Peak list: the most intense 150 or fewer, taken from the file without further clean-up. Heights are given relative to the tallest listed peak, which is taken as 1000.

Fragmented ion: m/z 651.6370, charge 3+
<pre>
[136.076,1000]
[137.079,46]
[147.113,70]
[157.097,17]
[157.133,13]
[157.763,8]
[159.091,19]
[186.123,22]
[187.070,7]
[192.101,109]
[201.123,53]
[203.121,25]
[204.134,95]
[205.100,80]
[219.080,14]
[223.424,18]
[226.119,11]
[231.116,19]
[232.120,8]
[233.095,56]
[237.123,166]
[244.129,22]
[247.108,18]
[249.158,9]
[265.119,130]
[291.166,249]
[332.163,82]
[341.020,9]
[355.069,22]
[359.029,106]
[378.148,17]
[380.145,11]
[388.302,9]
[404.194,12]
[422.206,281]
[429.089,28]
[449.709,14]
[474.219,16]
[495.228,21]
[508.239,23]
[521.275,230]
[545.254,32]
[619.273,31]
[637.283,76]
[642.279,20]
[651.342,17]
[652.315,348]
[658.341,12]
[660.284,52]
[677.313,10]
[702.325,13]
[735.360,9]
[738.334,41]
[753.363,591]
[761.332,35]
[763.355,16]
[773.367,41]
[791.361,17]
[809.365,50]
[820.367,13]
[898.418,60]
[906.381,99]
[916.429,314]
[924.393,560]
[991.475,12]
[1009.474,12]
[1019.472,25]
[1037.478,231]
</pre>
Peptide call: YTDKETADIYTMVMSGK
ID confidence: 99%
Calculated monoisotopic mass: 1951.8907 Da; Error: -0.8 ppm; Intensity explained: 81%; Source protein: Putative [LysW]-aminoadipate/[LysW]-glutamate kinase (argB, A0A060HQX8); Residues: 65-81; Protein's organism: Nitrososphaera viennensis; Measured neutral mass: 1951.889 Da
Ion assignments: y1 +K 147.11, y2 +G 204.13, y3 +S 291.17, y4 +M 422.21, y5 +V 521.28, y7 +TM 753.36, y8 +Y 916.43, b2 +YT 265.12, b3 +D 380.15, b4 +K 508.24, b5 +E 637.28, b6 +T 738.33, b7 +A 809.37, b8 +D 924.39, b9 +I 1037.48, y2-H2O 186.12, y4-H2O 404.19, y8-H2O 898.42, y8-H2O++ 449.71, b2-H2O 247.11, b5-H2O 619.27, b7-H2O 791.36, b8-H2O 906.38, b9-H2O 1019.47, a2 237.12, int AD 187.07, int MV-CO 203.12, int TM-CO 205.10, int MS 219.08, int MV 231.12, int TM 233.10, int DK 244.13, int TMV 332.16, int TDKE 474.22, int YTMV 495.23, immonium Y 136.08, immonium Y 13C 137.08

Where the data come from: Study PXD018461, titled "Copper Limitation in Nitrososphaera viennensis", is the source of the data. Sample species: Nitrososphaera viennensis EN76. The sample: strain: EN76; material: cells; treatment: copper limitation (TETA chelator); time: 13 days; extract: TRIzol protein extract. Proteolytic enzyme: trypsin. What were the spectra measured on? Q Exactive Plus. Fragment m/z values are singly charged equivalents where a charge could be assigned, and as recorded otherwise.